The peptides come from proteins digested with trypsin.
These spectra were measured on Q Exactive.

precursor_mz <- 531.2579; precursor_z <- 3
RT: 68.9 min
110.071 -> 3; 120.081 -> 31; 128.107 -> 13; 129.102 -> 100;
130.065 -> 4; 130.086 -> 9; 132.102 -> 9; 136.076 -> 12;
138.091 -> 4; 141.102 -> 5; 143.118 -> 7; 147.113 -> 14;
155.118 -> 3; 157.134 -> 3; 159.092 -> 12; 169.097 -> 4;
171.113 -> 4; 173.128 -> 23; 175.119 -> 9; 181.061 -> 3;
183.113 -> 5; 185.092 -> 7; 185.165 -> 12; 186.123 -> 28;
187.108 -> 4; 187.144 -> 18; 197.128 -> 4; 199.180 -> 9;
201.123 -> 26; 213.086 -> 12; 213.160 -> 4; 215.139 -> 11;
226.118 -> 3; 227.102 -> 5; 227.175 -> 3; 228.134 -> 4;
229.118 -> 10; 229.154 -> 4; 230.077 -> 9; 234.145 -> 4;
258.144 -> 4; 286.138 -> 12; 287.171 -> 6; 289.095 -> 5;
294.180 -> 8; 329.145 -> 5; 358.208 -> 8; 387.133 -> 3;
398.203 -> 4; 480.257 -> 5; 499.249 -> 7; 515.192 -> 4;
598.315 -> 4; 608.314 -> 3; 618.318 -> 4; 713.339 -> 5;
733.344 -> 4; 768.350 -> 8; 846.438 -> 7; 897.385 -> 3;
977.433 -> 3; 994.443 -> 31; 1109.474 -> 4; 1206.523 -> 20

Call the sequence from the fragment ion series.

From precursor m/z 531.2579 and charge 3+, the neutral mass comes to 1590.752 Da.

y series, read from the C-terminus, starting from water plus a proton (19.018):
y1 147.113: +128.095 = K
y2 294.180: +147.067 = F
y3 480.257: +186.077 = W
y4 608.314: +128.057 = Q
y5 768.350: +160.036 = C(+57.02)
y6 897.385: +129.035 = E
y7 994.443: +97.058 = P
y8 1109.474: +115.031 = D
y9 1206.523: +97.049 = P
Step from the last y ion to MH+: 385.24 = an unread stretch

In the b series, reading runs from the N-terminus and begins at a proton (1.007):
b2 201.123: +200.116 = tentatively L/I + S, or T + V, order unknown
b3 258.144: +57.021 = G
b(n) 598.315: +340.171 = an unread stretch

b 258.144 plus y 1206.523 differs from the neutral mass plus two protons by 128.10 = K

Sequence with mass gaps: <gap 200.116>GKPDPEC(+57.02)QWFK.

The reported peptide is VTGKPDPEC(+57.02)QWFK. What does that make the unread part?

200.116: VT, 200.116 by calculation
Whole peptide: calculated 1590.750 Da, measured 1590.752.

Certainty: 0.99
Marked peaks: y1-18 = 129.102 | y7 = 994.443 | imm F = 120.081 | b2 = 201.123 | a2 = 173.128 | y9 = 1206.523 | y1 = 147.113 | imm W = 159.092 | y1-17 = 130.086 | y5 = 768.350 | y2 = 294.180 | int. TGK = 287.171 | y3 = 480.257 | b2-18 = 183.113 | int. PEC(+57.02)Q = 515.192 | b3 = 258.144 | int. GKPD = 398.203 | b6 = 598.315 | y8 = 1109.474 | y4 = 608.314 | y6 = 897.385 | int. PEC(+57.02) = 387.133